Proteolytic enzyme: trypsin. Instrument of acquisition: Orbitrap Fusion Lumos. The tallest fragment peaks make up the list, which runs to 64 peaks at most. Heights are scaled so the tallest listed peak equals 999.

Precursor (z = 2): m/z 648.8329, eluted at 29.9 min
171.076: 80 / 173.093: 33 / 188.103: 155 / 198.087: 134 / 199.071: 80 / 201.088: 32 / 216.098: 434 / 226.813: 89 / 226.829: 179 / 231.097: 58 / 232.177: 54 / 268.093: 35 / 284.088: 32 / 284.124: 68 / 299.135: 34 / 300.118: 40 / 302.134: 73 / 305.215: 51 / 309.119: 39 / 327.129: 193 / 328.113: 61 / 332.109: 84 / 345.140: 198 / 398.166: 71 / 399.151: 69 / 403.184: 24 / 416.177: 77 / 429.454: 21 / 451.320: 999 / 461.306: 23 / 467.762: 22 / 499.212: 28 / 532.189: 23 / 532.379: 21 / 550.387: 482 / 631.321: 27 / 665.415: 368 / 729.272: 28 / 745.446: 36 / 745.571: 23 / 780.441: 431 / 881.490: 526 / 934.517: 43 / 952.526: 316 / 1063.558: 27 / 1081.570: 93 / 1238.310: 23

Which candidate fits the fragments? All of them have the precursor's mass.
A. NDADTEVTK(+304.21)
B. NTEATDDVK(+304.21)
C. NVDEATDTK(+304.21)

NTEATDDVK(+304.21), candidate B.

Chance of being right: 99%
Peak identities:
451.320: y1+
550.387: y2+
665.415: y3+
780.441: y4+
881.490: y5+
952.526: y6+
1081.570: y7+
216.098: b2+
345.140: b3+
416.177: b4+
532.379: y2-H2O+
934.517: y6-H2O+
467.762: y6-H2O++
1063.558: y7-H2O+
198.087: b2-H2O+
199.071: b2-NH3+
327.129: b3-H2O+
328.113: b3-NH3+
398.166: b4-H2O+
399.151: b4-NH3+
499.212: b5-H2O+
729.272: b7-H2O+
188.103: a2+
173.093: int AT
201.088: int EA
231.097: int TE
284.124: int TEA-H2O
302.134: int TEA
332.109: int TDD
403.184: int TEAT
305.215: cleaved tag